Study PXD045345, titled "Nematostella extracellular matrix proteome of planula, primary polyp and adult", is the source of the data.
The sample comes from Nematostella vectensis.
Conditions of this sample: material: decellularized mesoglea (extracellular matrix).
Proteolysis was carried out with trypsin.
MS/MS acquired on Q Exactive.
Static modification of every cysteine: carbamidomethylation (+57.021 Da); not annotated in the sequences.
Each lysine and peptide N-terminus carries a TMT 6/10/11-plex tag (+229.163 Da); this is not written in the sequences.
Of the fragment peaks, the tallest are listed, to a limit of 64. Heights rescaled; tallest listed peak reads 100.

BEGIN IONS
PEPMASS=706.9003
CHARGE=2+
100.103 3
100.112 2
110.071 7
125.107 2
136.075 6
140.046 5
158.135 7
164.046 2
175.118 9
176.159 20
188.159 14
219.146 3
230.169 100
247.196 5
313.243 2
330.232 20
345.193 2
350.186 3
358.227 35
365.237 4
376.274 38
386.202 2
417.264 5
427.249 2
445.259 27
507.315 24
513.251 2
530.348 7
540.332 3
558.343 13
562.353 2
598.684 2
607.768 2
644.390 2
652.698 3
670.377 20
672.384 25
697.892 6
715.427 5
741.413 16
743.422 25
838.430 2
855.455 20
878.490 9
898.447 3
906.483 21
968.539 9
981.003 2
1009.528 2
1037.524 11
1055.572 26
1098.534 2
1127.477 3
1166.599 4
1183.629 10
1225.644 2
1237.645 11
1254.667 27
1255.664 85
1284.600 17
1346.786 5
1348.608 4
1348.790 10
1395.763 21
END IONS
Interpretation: QSLNAYMK (99%)
PTMs: only the fixed ones | Elemental formula: C57[13C]8H107N13[15N]2O17S | Theoretical neutral mass: 1411.7899 Da | Explained intensity: 61% | Measured neutral mass: 1411.786 Da | Order not fixed by the main ion series: none
Fragment annotation:
136.08,imm. Y
230.17,intact tag
330.23,a_1
358.23,b_1
376.27,y_1
386.20,internal SLNA
417.26,a_2
427.25,b_2-H2O
445.26,b_2
507.32,y_2
530.35,a_3
540.33,b_3-H2O
558.34,b_3
644.39,a_4
670.38,y_3
672.38,b_4
697.89,precursor-H2O++
715.43,a_5
741.41,y_4
743.42,b_5
838.43,y_5-NH3
855.46,y_5
878.49,a_6
906.48,b_6
968.54,y_6
1009.53,a_7
1037.52,b_7
1055.57,y_7